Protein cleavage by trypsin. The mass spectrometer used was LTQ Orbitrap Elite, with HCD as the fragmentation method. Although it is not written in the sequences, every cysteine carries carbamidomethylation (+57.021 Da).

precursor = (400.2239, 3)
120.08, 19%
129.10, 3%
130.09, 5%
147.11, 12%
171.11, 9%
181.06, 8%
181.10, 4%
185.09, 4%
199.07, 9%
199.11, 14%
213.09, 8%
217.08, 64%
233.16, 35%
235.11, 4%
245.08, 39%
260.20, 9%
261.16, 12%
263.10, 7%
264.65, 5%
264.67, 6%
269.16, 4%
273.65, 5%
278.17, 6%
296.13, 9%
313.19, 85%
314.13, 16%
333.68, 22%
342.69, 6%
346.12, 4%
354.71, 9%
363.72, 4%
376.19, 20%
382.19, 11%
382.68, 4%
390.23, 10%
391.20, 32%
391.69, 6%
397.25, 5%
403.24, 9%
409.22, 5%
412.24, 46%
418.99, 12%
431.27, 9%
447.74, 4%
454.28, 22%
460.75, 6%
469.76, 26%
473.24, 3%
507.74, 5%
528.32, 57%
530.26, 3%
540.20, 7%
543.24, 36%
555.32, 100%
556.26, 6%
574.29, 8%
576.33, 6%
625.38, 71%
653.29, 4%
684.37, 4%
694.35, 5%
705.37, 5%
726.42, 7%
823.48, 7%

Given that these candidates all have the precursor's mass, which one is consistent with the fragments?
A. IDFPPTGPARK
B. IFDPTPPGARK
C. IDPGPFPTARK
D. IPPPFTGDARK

Answer: B, IFDPTPPGARK.

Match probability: 99%
Peaks accounted for: 120.08 (imm(F)), 129.10 (y1-H2O), 130.09 (y1-NH3), 147.11 (y1), 171.11 (int. PT-CO), 181.10 (int. PT-H2O), 185.09 (int. DP-CO), 199.11 (int. PT), 213.09 (int. DP), 233.16 (a2), 235.11 (int. FD-CO), 261.16 (b2), 263.10 (int. FD), 264.67 (y5++), 313.19 (y6++), 314.13 (int. DPT), 354.71 (y7-H2O++), 363.72 (y7++), 376.19 (b3), 403.24 (y8-H2O++), 412.24 (y8++), 431.27 (y4), 460.75 (y9-H2O++), 469.76 (y9++), 473.24 (b4), 528.32 (y5), 574.29 (b5), 625.38 (y6), 726.42 (y7), 823.48 (y8)